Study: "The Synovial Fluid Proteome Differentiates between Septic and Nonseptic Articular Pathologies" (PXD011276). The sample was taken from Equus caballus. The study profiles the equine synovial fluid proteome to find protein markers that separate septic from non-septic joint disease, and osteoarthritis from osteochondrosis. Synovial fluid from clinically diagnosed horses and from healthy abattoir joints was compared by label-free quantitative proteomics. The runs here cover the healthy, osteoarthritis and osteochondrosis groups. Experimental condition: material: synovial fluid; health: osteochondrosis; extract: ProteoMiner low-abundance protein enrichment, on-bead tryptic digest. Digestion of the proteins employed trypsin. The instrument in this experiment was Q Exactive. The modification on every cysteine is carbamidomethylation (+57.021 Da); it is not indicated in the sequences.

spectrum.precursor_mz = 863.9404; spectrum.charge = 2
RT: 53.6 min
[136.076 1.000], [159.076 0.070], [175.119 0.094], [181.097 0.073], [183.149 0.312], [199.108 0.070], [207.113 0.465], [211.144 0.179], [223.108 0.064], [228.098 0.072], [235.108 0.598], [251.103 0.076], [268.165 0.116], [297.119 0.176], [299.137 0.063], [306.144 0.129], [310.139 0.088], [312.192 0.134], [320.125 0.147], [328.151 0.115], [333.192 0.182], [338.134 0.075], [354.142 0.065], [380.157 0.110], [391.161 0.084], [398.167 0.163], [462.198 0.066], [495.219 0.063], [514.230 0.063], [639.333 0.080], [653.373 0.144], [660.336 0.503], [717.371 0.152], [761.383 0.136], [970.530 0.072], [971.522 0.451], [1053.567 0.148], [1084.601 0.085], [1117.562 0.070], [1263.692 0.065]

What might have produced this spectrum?
YAASSYLPLTPTQ[Deamidated]WK
ID confidence: 0.95

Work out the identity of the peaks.
333.192 (y_2+), 660.336 (y_5+), 761.383 (y_6+), 971.522 (y_8+), 1084.601 (y_9+), 235.108 (b_2+), 306.144 (b_3+), 462.198 (b_5-H2O+), 207.113 (a_2+), 159.076 (AS internal), 181.097 (TP-H2O internal), 183.149 (LP-CO internal), 199.108 (TP internal), 211.144 (LP internal), 223.108 (SY-CO internal), 251.103 (SY internal), 310.139 (PTQ[Deamidated]-H2O internal), 312.192 (PLT internal), 320.125 (SSY-H2O internal), 328.151 (PTQ[Deamidated] internal), 338.134 (SSY internal), 514.230 (PTQ[Deamidated]W internal), 639.333 (PLTPTQ[Deamidated] internal), 136.076 (imm. Y)

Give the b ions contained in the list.
b2 and b3.